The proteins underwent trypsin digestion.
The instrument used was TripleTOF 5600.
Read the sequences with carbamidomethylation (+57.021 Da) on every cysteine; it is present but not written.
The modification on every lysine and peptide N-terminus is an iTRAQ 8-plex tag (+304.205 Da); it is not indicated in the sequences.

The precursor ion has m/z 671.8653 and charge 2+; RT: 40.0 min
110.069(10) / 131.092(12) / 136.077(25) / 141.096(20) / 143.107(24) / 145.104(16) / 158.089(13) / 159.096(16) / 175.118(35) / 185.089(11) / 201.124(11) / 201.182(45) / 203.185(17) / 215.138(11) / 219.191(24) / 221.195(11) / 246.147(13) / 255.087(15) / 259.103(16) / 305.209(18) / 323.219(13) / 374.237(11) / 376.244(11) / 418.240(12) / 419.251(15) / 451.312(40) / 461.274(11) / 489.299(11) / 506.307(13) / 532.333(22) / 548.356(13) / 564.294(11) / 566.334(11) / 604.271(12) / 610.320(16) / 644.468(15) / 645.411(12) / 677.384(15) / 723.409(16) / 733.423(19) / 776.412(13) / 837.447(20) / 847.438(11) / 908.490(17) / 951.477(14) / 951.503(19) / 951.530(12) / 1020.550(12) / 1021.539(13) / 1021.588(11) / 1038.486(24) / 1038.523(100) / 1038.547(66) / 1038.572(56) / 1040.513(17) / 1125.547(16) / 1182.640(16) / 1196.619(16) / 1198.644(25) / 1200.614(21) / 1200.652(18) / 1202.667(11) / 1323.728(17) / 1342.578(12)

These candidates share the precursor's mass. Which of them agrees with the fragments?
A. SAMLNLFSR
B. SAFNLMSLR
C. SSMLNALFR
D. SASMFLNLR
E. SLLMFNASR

SSMLNALFR (C). Matching the b and y ions to the spectrum gives 2 for A, 2 for B, 8 for C, 2 for D and 2 for E.

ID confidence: 99%
Annotated peaks: y1 at 175.12, y3-NH3 at 418.24, b2-H2O at 461.27, y4 at 506.31, b3 at 610.32, b4 at 723.41, y6 at 733.42, b5 at 837.45, y7-NH3 at 847.44, b6 at 908.49, y8 at 951.50